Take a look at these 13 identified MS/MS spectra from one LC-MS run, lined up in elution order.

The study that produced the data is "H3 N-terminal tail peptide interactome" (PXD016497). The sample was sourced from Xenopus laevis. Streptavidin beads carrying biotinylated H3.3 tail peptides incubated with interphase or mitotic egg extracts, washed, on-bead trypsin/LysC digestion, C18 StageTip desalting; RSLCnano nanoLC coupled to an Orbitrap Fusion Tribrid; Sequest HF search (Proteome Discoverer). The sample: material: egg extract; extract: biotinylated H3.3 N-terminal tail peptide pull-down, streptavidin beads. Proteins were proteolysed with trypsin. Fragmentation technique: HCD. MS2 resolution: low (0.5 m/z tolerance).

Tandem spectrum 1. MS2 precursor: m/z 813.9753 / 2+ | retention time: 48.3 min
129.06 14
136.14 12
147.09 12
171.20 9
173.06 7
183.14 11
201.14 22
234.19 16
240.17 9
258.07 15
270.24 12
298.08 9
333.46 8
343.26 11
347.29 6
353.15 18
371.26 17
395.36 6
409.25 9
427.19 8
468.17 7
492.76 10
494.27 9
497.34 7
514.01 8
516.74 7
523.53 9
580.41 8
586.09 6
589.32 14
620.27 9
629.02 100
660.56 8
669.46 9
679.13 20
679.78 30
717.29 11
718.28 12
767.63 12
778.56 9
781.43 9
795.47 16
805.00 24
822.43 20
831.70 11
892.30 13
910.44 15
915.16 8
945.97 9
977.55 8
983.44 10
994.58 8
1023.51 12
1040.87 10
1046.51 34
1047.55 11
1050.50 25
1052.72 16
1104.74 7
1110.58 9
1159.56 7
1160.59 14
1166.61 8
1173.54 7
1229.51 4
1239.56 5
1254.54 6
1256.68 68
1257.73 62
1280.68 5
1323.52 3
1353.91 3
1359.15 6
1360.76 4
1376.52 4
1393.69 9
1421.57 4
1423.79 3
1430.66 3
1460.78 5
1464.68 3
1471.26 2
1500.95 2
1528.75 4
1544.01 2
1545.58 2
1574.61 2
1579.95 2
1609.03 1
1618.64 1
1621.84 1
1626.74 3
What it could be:
1) LGVTPLSELKQNISK | 99%
Observed mass: 1625.936 Da
Marked peaks: y1-H2O at 129.06; y1 at 147.09; b2 at 171.20; y2 at 234.19; b3 at 270.24; a4 at 343.26; y3 at 347.29; b4-H2O at 353.15; b4 at 371.26; b5 at 468.17; y10^2+ at 580.41; y5 at 589.32; y11^2+ at 629.02; y12^2+ at 679.78; y6 at 717.29; p-H2O^2+ at 805.00; b9 at 910.44; y9 at 1046.51; y9 iso1 at 1047.55; y10 at 1159.56; b11 at 1166.61; y11-NH3 at 1239.56; y11 at 1256.68; y11 iso1 at 1257.73; b12 at 1280.68; b13 at 1393.69

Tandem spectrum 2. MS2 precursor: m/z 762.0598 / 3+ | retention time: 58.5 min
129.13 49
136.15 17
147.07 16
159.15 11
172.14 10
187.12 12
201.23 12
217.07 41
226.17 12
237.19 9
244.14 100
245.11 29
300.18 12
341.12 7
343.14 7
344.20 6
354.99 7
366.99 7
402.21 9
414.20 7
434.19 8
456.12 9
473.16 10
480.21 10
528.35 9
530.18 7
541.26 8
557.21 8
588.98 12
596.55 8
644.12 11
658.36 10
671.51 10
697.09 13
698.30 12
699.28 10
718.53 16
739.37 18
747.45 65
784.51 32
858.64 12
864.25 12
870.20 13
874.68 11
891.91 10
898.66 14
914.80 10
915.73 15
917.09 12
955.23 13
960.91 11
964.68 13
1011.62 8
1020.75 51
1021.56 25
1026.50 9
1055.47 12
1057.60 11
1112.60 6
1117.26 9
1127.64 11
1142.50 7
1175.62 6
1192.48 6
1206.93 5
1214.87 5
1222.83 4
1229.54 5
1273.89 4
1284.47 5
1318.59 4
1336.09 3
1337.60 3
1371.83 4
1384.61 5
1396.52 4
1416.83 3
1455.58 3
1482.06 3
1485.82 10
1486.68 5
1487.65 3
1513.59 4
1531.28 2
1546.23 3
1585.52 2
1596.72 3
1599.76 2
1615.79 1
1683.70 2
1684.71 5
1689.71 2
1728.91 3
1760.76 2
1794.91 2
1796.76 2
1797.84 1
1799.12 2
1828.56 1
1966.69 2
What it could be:
1) MIISPERLDPFADGGKTPDPK | 98%
Observed mass: 2283.158 Da
Marked peaks: y1-H2O at 129.13; y1 at 147.07; a2 at 217.07; y2-H2O at 226.17; y2 at 244.14; y6^2+ at 343.14; b7^2+ at 414.20; y4 at 456.12; b9^2+ at 528.35; y5 at 557.21; b6 at 671.51; y20^3+ at 718.53; b16^2+ at 864.25; b17^2+ at 914.80; y19-H2O^2+ at 1011.62; y19^2+ at 1020.75; b9 at 1055.47; y12 at 1229.54; b13 at 1485.82; b13 iso1 at 1486.68; y15-NH3 at 1596.72; b15 at 1599.76

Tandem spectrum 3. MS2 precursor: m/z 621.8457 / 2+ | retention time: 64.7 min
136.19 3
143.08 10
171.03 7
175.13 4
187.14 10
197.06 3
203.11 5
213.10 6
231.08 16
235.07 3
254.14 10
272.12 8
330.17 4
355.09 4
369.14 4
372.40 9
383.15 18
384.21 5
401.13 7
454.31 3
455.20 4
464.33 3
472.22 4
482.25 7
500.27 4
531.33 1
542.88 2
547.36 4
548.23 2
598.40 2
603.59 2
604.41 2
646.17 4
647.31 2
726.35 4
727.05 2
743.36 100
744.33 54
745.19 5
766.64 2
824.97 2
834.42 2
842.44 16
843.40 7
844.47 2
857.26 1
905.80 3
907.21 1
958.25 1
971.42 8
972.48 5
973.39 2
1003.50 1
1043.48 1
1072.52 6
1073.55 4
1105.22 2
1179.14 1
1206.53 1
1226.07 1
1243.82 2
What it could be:
1) GLTEVPVSVWR | 99%
Observed mass: 1241.677 Da
Marked peaks: a2 at 143.08; b2 at 171.03; y1 at 175.13; b3-H2O at 254.14; b3 at 272.12; y6^2+ at 372.40; b4-H2O at 383.15; b4-H2O iso1 at 384.21; b4 at 401.13; a5 at 472.22; b5-H2O at 482.25; b5 at 500.27; y4 at 547.36; y5 at 646.17; y5 iso1 at 647.31; y6-NH3 at 726.35; y6 at 743.36; y6 iso1 at 744.33; y7 at 842.44; y7 iso1 at 843.40; y8 at 971.42; y8 iso1 at 972.48; y9 at 1072.52; y9 iso1 at 1073.55

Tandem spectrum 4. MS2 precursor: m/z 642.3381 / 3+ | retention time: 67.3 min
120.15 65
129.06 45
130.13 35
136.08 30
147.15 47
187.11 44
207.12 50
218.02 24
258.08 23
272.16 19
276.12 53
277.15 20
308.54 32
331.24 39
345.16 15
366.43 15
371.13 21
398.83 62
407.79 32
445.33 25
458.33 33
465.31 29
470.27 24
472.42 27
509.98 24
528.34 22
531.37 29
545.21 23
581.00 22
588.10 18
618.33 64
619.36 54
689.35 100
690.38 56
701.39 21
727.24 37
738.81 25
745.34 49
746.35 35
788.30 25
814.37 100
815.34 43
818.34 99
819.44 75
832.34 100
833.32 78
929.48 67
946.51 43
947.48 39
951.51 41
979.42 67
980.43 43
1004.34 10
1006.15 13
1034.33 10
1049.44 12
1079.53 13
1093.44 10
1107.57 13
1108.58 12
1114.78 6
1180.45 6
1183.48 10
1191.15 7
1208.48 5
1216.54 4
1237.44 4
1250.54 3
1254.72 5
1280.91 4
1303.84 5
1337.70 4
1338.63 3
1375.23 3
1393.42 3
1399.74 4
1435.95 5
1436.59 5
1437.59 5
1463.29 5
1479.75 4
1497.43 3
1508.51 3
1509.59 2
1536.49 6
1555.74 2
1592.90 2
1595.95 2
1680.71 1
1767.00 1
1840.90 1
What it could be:
1) DVRSSVTSFQEASSLLAK | 99%
Observed mass: 1923.992 Da
Marked peaks: imm F at 120.15; y1-H2O at 129.06; y1 at 147.15; a2 at 187.11; y2 at 218.02; y3 at 331.24; y7^2+ at 345.16; b3 at 371.13; b4 at 458.33; y5 at 531.37; b5 at 545.21; y6 at 618.33; y7 at 689.35; y7 iso1 at 690.38; b7 at 745.34; b8-H2O at 814.37; b8-H2O iso1 at 815.34; y8 at 818.34; b8 at 832.34; y9 at 946.51; b9 at 979.42; b9 iso1 at 980.43; a10 at 1079.53; y10 at 1093.44; b10 at 1107.57; b10 iso1 at 1108.58; y11 at 1180.45

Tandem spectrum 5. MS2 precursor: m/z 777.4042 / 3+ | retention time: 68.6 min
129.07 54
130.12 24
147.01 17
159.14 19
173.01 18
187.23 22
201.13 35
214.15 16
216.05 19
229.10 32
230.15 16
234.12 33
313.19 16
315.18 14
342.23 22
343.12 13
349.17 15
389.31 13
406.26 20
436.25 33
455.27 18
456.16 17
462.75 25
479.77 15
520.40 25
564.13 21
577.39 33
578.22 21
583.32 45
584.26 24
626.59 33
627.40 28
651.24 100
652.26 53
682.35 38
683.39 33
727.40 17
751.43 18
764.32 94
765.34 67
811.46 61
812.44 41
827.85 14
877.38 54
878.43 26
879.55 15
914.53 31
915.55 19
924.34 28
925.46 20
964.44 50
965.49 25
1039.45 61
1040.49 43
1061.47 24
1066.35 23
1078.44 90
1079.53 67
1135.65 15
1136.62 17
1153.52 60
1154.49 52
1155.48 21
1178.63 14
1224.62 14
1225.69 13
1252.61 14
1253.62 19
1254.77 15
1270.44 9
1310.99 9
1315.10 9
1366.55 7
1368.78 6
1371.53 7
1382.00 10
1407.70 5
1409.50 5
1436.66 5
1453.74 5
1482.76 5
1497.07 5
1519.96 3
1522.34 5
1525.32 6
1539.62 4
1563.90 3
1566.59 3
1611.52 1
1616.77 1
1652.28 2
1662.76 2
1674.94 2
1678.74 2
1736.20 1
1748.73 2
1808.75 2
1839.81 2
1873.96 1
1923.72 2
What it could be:
1) ANRLQVELDNVNSLLSQSDSK | 99%
Observed mass: 2329.191 Da
Marked peaks: y1-H2O at 129.07; y1 at 147.01; y2-H2O at 216.05; y2 at 234.12; b3 at 342.23; y3 at 349.17; b7^2+ at 406.26; y4 at 436.25; b4 at 455.27; b8^2+ at 462.75; b9^2+ at 520.40; y5 at 564.13; b10^2+ at 577.39; b5 at 583.32; b11^2+ at 626.59; y6 at 651.24; y6 iso1 at 652.26; b6 at 682.35; b13^2+ at 727.40; y14-H2O^2+ at 751.43; y7 at 764.32; b7 at 811.46; y8 at 877.38; y8 iso1 at 878.43; b8 at 924.34; b8 iso1 at 925.46; y9 at 964.44; y9 iso1 at 965.49; b9 at 1039.45; b9 iso1 at 1040.49; y10-NH3 at 1061.47; y10 at 1078.44; y10 iso1 at 1079.53; b10 at 1153.52; b10 iso1 at 1154.49; b11 at 1252.61; b12 at 1366.55; b13-NH3 at 1436.66; b13 at 1453.74; b14 at 1566.59

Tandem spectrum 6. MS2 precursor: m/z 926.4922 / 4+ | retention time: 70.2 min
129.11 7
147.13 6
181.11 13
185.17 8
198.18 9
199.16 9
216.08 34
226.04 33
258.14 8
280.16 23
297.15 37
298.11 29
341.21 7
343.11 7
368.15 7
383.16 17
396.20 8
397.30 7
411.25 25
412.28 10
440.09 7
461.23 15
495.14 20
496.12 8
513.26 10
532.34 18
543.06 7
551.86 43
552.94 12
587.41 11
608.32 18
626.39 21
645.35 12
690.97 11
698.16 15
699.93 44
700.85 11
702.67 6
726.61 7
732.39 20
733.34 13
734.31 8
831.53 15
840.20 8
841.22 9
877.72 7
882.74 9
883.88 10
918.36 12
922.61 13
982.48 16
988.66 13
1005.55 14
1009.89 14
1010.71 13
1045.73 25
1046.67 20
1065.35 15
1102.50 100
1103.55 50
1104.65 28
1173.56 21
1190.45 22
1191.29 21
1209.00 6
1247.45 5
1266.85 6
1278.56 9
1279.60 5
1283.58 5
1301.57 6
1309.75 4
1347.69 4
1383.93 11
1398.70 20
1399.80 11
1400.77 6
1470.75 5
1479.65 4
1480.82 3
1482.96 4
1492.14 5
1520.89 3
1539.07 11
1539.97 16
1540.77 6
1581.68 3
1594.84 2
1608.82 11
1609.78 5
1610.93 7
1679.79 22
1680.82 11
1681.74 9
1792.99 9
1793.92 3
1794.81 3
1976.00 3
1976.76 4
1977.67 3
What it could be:
1) SQPTVIPSQASVQPNRPFAVEAPQAPSSVSIASVQK | 99%
Observed mass: 3701.940 Da
Marked peaks: y1-H2O at 129.11; y1 at 147.13; b2-H2O at 198.18; b2 at 216.08; y2-NH3 at 258.14; b4-H2O at 396.20; y4 at 461.23; b5-H2O at 495.14; b5 at 513.26; y5 at 532.34; y11^2+ at 551.86; y12^2+ at 587.41; b6-H2O at 608.32; b6 at 626.39; y6 at 645.35; y14^2+ at 699.93; y7 at 732.39; y8 at 831.53; y9 at 918.36; y10 at 1005.55; y11 at 1102.50; y11 iso1 at 1103.55; y12 at 1173.56; y23^2+ at 1190.45; y13-H2O at 1283.58; y26^2+ at 1347.69; y14 at 1398.70; y14 iso1 at 1399.80; b30-H2O^2+ at 1520.89; y30^2+ at 1539.07; y17-H2O at 1679.79; y17-H2O iso1 at 1680.82

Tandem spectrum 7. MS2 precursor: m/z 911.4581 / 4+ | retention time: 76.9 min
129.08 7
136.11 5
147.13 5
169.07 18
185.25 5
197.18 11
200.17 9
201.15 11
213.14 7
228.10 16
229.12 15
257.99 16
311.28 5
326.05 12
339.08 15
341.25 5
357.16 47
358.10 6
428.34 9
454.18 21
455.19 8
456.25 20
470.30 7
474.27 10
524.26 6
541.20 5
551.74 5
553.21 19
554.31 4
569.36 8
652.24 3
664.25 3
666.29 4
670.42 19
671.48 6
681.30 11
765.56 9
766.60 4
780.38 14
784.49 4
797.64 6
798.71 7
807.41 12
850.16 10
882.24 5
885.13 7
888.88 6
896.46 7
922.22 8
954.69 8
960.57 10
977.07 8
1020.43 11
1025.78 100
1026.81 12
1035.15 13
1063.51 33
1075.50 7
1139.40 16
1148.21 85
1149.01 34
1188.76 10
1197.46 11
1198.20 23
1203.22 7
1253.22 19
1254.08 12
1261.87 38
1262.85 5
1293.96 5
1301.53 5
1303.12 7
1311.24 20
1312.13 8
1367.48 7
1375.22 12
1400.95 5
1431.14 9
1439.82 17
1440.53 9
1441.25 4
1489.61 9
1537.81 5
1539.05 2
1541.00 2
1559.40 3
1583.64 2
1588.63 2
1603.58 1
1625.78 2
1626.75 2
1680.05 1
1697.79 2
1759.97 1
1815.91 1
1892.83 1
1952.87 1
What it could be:
1) VEQVLPVEQVQVPEPERFELEMDDHPVAQQK | 99%
Observed mass: 3641.803 Da
Marked peaks: y1-H2O at 129.08; y1 at 147.13; a2 at 201.15; b3-H2O at 339.08; b3 at 357.16; b3 iso1 at 358.10; a4 at 428.34; b4 at 456.25; y4 at 474.27; b5 at 569.36; b6 at 666.29; y6 at 670.42; y6 iso1 at 671.48; b7 at 765.56; b7 iso1 at 766.60; y7 at 807.41; y15^2+ at 922.22; y9-NH3 at 1020.43; y26^3+ at 1025.78; y17^2+ at 1035.15; y27^3+ at 1063.51; y19^2+ at 1148.21; y20-H2O^2+ at 1188.76; y20^2+ at 1197.46; y21^2+ at 1261.87; y22^2+ at 1311.24; y23^2+ at 1375.22; y24-NH3^2+ or y24-H2O^2+ at 1431.14; y24^2+ at 1439.82; y25^2+ at 1489.61; y26^2+ at 1537.81

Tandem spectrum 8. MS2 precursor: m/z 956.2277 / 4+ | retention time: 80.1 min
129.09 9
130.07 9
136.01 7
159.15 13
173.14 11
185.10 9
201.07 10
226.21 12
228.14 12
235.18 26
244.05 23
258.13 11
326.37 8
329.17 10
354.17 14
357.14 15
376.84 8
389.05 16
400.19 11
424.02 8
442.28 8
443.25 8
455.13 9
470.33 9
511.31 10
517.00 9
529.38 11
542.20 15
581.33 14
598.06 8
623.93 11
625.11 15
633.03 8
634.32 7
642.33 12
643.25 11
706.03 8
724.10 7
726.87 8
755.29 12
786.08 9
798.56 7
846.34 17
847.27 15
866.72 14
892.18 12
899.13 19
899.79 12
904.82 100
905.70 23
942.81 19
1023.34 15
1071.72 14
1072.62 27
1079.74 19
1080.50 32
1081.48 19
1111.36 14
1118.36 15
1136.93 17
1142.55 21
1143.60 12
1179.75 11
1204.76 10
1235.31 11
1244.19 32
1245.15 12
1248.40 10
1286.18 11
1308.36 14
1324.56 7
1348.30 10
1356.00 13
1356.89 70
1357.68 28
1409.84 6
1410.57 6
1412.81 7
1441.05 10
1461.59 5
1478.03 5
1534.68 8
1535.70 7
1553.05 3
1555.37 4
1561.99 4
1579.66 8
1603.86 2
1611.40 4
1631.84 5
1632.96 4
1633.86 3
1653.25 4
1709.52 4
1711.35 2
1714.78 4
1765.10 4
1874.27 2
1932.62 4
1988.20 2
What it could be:
1) EAAQELLGGELPQQSLVADYISVSKDPHPATSDNNK | 98%
Observed mass: 3820.882 Da
Marked peaks: y1-H2O at 129.09; y1-NH3 at 130.07; imm Y at 136.01; a2 at 173.14; b2 at 201.07; a3 or y2-NH3 at 244.05; y3-H2O at 357.14; b4 at 400.19; b5-H2O at 511.31; b5 at 529.38; b6 at 642.33; y13^2+ at 706.03; b7 at 755.29; y8 at 846.34; y25^3+ at 904.82; y29^3+ at 1023.34; y20^2+ at 1079.74; y10 at 1080.50; y10 iso1 at 1081.48; b11 at 1111.36; y22^2+ at 1179.75; y25^2+ at 1356.00; y13 at 1410.57; y26^2+ at 1412.81; b15-NH3 or y29^2+ at 1534.68; y15-NH3 at 1579.66

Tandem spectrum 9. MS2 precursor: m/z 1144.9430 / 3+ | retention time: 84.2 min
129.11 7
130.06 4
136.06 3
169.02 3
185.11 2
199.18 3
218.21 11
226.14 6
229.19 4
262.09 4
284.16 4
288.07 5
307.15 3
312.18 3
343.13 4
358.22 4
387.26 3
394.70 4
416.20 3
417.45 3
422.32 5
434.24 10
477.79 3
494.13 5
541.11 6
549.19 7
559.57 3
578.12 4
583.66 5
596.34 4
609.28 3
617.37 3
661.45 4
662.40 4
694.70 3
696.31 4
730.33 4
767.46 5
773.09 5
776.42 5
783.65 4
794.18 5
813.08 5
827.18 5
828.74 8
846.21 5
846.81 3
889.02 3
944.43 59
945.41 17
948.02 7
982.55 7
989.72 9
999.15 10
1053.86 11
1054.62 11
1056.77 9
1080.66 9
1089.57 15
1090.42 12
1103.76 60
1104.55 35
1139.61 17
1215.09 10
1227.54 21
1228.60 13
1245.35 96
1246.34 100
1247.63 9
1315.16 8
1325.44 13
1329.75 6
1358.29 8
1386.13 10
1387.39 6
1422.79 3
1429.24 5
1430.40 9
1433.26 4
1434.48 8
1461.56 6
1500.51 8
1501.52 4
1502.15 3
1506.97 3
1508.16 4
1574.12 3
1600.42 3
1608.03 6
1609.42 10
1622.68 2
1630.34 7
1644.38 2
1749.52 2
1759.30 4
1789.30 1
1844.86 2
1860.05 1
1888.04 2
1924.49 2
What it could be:
1) ARLGGIPVGVIAVETRSVEMAVPADPANLDSEAK | 90%
Observed mass: 3431.807 Da
Marked peaks: y1-H2O at 129.11; y2 at 218.21; y4-H2O at 416.20; y4 at 434.24; y5 at 549.19; y7 at 776.42; y9 at 944.43; y9 iso1 at 945.41; b21^2+ at 1053.86; b22^2+ at 1103.76; y12 at 1227.54; y12 iso1 at 1228.60; b25^2+ at 1245.35; b28^2+ at 1386.13; y28^2+ at 1433.26; b30^2+ at 1500.51; b19-NH3 at 1888.04

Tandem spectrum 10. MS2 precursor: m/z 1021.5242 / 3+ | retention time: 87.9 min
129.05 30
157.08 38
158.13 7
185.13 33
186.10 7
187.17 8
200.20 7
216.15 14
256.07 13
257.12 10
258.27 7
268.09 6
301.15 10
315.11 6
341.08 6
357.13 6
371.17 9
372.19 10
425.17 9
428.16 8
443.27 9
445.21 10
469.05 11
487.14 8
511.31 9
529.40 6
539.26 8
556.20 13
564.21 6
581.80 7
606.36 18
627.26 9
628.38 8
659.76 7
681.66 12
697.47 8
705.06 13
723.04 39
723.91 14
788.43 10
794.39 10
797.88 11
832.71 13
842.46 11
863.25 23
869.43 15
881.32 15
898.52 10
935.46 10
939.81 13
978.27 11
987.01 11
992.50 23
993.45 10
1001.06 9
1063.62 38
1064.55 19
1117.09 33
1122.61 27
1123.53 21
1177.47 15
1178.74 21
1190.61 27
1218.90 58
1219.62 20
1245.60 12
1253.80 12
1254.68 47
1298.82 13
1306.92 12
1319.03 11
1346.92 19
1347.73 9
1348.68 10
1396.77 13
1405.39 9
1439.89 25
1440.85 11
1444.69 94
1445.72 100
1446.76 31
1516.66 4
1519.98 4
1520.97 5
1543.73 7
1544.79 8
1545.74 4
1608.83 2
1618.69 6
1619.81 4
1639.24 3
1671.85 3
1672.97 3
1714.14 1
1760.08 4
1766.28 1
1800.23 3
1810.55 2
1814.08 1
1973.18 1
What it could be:
1) AIADGQAGFGSDTLSKVPGINSIEQGMTGLK | 99%
Observed mass: 3061.551 Da
Marked peaks: y1-H2O at 129.05; a2 at 157.08; b2 at 185.13; b3 at 256.07; b4 at 371.17; b5 at 428.16; b6-NH3 at 539.26; b6 at 556.20; y6 at 606.36; b7 at 627.26; y14^2+ at 723.04; y8 at 863.25; y19^2+ at 987.01; y10 at 1063.62; y10 iso1 at 1064.55; y11 at 1177.47; y23^2+ at 1190.61; y24^2+ at 1218.90; y27^2+ at 1346.92; y29^2+ at 1439.89; y14 at 1444.69; y14 iso1 at 1445.72; y15 at 1543.73; y15 iso1 at 1544.79; b17 at 1618.69; b17 iso1 at 1619.81; y16 at 1671.85; y16 iso1 at 1672.97; y19 at 1973.18

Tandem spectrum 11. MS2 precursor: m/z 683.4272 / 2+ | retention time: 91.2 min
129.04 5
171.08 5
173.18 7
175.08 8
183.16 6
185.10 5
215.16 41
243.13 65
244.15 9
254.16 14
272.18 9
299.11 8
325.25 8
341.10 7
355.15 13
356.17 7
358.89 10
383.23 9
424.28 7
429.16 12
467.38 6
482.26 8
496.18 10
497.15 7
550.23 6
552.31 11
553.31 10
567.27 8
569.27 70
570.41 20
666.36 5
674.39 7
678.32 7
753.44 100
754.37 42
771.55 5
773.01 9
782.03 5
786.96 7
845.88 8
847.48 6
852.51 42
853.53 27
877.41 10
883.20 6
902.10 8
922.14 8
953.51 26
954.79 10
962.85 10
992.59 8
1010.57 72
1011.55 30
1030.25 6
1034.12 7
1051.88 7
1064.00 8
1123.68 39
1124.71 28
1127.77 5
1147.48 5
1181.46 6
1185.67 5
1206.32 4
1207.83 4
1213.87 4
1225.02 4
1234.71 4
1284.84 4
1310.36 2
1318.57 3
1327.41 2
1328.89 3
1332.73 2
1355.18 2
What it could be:
1) LELGTVALPAIIR | 99%
Observed mass: 1364.840 Da
Marked peaks: y1 at 175.08; a2 at 215.16; b2 at 243.13; b3 at 356.17; y3-H2O at 383.23; b5-H2O at 496.18; y5-NH3 at 552.31; y5 at 569.27; y5 iso1 at 570.41; b7-H2O at 666.36; p-H2O^2+ at 674.39; y7 at 753.44; y7 iso1 at 754.37; y8 at 852.51; y8 iso1 at 853.53; y9 at 953.51; y10-H2O at 992.59; y10 at 1010.57; y10 iso1 at 1011.55; y11 at 1123.68; y11 iso1 at 1124.71; y12-H2O at 1234.71

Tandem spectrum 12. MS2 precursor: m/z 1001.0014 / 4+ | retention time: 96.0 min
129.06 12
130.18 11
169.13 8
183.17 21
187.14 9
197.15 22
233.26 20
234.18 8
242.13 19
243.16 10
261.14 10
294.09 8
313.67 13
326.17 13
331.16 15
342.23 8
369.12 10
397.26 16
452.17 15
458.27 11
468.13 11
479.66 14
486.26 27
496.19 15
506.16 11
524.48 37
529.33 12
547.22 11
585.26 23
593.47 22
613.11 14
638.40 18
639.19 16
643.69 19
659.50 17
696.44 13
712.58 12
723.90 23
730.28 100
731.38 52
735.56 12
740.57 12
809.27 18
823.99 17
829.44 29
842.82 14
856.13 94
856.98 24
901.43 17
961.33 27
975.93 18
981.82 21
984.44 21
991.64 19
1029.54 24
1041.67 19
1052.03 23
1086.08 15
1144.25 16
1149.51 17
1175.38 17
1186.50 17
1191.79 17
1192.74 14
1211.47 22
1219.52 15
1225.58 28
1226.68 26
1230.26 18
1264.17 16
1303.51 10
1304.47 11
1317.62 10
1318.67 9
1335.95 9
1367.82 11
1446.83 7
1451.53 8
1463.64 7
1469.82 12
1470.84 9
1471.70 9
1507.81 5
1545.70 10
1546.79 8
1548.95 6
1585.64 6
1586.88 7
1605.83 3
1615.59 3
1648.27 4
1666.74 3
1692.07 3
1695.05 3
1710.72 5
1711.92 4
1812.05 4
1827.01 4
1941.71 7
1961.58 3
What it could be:
1) FIPREEGPYEVEVTYDGVPIPGSPFPVEAVPSTNPSK | 99%
Observed mass: 3999.976 Da
Marked peaks: y1-H2O at 129.06; a2 at 233.26; y2 at 234.18; b2 at 261.14; y3 at 331.16; b11^2+ at 659.50; b12^2+ at 723.90; y7 at 730.28; y7 iso1 at 731.38; y14^2+ at 735.56; b14^2+ at 823.99; y8 or b7 at 829.44; y17^2+ at 856.13; y19^2+ at 961.33; b17^2+ at 991.64; y10 at 1029.54; y12 at 1225.58; y12 iso1 at 1226.68; b11 at 1317.62; b11 iso1 at 1318.67; b12 at 1446.83; y14 at 1469.82; y14 iso1 at 1470.84; b13 at 1545.70; b13 iso1 at 1546.79; y31^2+ at 1615.59; b34-H2O^2+ at 1827.01

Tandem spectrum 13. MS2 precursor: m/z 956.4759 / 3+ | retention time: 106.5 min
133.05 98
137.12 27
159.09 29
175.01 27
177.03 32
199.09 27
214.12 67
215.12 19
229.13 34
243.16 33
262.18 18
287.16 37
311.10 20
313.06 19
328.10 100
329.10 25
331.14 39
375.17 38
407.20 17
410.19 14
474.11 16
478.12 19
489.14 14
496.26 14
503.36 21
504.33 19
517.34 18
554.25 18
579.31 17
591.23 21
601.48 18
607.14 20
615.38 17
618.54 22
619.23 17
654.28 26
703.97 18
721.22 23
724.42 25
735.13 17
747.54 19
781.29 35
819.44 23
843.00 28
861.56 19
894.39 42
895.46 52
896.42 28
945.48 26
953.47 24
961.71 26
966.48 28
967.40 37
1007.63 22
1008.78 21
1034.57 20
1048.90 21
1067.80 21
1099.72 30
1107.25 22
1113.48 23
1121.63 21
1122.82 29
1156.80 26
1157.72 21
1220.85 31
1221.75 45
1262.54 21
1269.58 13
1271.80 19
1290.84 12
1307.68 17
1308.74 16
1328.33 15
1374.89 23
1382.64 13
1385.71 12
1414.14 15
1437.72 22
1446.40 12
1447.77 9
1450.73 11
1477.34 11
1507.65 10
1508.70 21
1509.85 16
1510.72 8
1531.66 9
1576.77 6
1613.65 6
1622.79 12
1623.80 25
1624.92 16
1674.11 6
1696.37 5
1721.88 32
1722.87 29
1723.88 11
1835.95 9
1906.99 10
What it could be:
1) VNNVEDYQAIVDAEWNILYDKLDK | 99%
Observed mass: 2866.406 Da
Marked peaks: imm W at 159.09; b2 at 214.12; y2 at 262.18; b3-NH3 at 311.10; b3 at 328.10; y3 at 375.17; b4-NH3 at 410.19; y4 at 503.36; y10^2+ or b6-NH3 at 654.28; y6 at 781.29; y14^2+ at 861.56; y7 at 894.39; y16^2+ at 953.47; y8 at 1007.63; y9 at 1121.63; y19^2+ at 1156.80; y20^2+ at 1220.85; y10 at 1307.68; y10 iso1 at 1308.74; y12 at 1507.65; y13 at 1622.79; y14 at 1721.88; y14 iso1 at 1722.87